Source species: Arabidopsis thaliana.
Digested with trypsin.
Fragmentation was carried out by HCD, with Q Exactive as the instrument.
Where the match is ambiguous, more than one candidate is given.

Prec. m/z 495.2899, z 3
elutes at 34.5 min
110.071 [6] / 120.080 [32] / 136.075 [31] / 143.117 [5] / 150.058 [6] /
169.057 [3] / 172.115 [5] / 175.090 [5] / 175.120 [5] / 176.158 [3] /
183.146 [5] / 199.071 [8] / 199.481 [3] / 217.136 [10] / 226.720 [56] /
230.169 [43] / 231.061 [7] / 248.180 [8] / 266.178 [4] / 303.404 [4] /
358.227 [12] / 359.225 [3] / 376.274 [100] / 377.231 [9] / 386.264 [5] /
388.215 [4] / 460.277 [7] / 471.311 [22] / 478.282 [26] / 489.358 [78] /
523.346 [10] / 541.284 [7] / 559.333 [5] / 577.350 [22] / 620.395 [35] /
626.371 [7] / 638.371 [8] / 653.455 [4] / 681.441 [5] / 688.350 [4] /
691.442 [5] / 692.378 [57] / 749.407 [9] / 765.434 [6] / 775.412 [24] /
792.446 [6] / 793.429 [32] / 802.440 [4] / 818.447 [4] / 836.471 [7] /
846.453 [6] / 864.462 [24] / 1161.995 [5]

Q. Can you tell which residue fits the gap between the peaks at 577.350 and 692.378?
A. gap=115.028; residue=aspartate (D); residue mass=115.027

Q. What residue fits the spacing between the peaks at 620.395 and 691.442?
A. A difference of 71.047 is observed; it matches alanine (A), residue mass 71.037.

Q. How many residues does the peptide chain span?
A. Residues: 9.

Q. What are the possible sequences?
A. (tmt)-FTVDTAMLK(tmt) 99%

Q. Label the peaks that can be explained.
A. 376.274 = y1, 489.358 = y2, 692.378 = b4, 230.169 = whole tag, 620.395 = y3, 793.429 = b5, 120.080 = imm(F), 478.282 = b2, 864.462 = b6, 775.412 = b5-H2O, 577.350 = b3, 377.231 = b1, 836.471 = a6, 460.277 = b2-H2O, 846.453 = b6-H2O, 765.434 = a5, 691.442 = y4, 559.333 = b3-H2O